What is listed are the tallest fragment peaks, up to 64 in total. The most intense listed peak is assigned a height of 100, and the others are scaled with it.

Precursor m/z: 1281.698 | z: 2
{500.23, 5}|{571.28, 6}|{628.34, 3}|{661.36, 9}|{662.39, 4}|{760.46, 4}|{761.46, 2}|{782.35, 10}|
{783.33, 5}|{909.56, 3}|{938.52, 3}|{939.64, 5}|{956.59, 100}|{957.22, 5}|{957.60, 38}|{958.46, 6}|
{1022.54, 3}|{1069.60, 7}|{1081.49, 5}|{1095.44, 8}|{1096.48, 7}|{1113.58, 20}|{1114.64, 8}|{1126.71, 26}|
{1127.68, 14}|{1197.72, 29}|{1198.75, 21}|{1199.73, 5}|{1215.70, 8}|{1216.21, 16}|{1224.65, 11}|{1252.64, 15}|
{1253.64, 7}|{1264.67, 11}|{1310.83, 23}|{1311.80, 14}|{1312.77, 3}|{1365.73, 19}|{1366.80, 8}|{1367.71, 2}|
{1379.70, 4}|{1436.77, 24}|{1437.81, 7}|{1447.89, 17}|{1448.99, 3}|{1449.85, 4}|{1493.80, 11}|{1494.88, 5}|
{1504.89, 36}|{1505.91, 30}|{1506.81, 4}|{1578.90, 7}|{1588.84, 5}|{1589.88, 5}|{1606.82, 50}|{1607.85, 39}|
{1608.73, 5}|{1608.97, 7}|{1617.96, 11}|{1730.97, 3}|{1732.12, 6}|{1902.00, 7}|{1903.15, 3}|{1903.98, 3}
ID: DQALTSTDLLGHLAGIPVVSATINR
Certainty: very strong
Modified residues: none; Formula: C111H188N32O37; Matched intensity: 74%; Bond coverage: 11 of 24; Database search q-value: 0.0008; Order not fixed by the main ion series: D1-D8, P17-V18, S20-R25
Peak annotations:
| m/z | ion |
|---|---|
| 661.36 | y6 |
| 662.39 | y6 iso1 |
| 760.46 | y7 |
| 761.46 | y7 iso1 |
| 938.52 | y9-18 |
| 939.64 | y9-17 |
| 956.59 | y9 |
| 1069.60 | y10 |
| 1126.71 | y11 |
| 1127.68 | y11 iso1 |
| 1197.72 | y12 |
| 1198.75 | y12 iso1 |
| 1224.65 | a12 or y24^2 |
| 1252.64 | b12 |
| 1253.64 | b12 iso1 |
| 1310.83 | y13 |
| 1311.80 | y13 iso1 |
| 1365.73 | b13 |
| 1366.80 | b13 iso1 |
| 1436.77 | b14 |
| 1437.81 | b14 iso1 |
| 1447.89 | y14 |
| 1448.99 | y14 iso1 |
| 1493.80 | b15 |
| 1494.88 | b15 iso1 |
| 1504.89 | y15 |
| 1505.91 | y15 iso1 |
| 1578.90 | a16 |
| 1588.84 | b16-18 |
| 1589.88 | b16-17 |
| 1606.82 | b16 |
| 1607.85 | b16 iso1 |
| 1617.96 | y16 |
| 1730.97 | y17 |
| 1902.00 | b19 |
| 1903.15 | b19 iso1 |

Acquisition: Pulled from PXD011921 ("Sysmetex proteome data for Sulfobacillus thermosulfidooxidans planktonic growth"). Experimental condition: organism: Sulfobacillus thermosulfidooxidans; strain: DSM 9293; genome: GCF_900176145.1; material: planktonic cells. The proteins underwent trypsin digestion. Run on LTQ Orbitrap Elite. Low-resolution MS/MS; allow 0.5 m/z on fragment masses.